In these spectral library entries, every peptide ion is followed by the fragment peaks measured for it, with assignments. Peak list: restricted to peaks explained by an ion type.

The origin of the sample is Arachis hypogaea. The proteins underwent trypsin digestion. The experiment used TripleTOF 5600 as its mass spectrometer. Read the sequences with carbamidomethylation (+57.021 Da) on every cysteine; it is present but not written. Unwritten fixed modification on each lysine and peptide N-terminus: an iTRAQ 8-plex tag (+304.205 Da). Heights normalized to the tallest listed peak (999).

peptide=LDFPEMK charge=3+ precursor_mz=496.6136
305.2077 74 cleaved tag
390.2984 52 a1
395.7208 30 y4-H2O²⁺
404.7244 59 y4²⁺
418.2925 277 b1
451.3131 277 y1
533.3159 999 b2
582.3675 148 y2
652.3881 108 a3
680.3916 168 b3
693.3891 44 y3-H2O
711.3941 79 y3
808.4613 39 y4
906.4714 55 b5
Confidence in the match: 99%

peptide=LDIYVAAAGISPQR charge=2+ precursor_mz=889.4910
136.0776 825 imm Y
175.1197 737 y1
305.2169 388 cleaved tag
400.2343 256 y3
418.2933 999 b1
470.2328 256 y4-NH3
533.3082 876 b2
711.3773 239 y7-NH3
809.4456 256 b4
853.4760 353 y9-NH3
870.4927 438 y9
969.5566 312 y10
1121.6207 279 b8
1132.6315 258 y11
1245.6910 986 y12
1360.6970 562 y13
Confidence in the match: 99%

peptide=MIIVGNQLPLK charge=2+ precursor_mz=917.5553
305.2144 235 cleaved tag
436.2557 886 b1
451.3172 999 y1
549.3499 616 b2
661.4615 908 y3
662.4216 736 b3
761.4880 349 b4
774.5522 174 y4
909.0573 233 parent-NH3²⁺
1060.5940 203 b7
1073.6575 464 y7
1172.7504 339 y8
1173.7144 551 b8
1285.7897 218 y9
1398.8778 182 y10
Confidence in the match: 99%

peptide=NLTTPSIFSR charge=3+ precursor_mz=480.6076
157.0998 95 internal-PS-CO
158.0927 89 y1-NH3
167.0807 109 internal-PS-H2O
175.1188 116 y1
185.0896 303 internal-PS
280.1638 109 internal-PSI-H2O
298.1773 116 internal-PSI
353.6971 44 y6²⁺
392.1950 145 y3-NH3
409.2165 162 y3
419.2537 999 b1
445.2392 65 internal-PSIF
504.3528 73 a2
522.2990 211 y4
532.3351 331 b2
591.3256 45 y5-H2O
609.3310 357 y5
615.3775 212 b3-H2O
633.3848 108 b3
688.3710 123 y6-H2O
706.3856 387 y6
716.4219 59 b4-H2O
734.4349 57 b4
807.4329 210 y7
Confidence in the match: 99%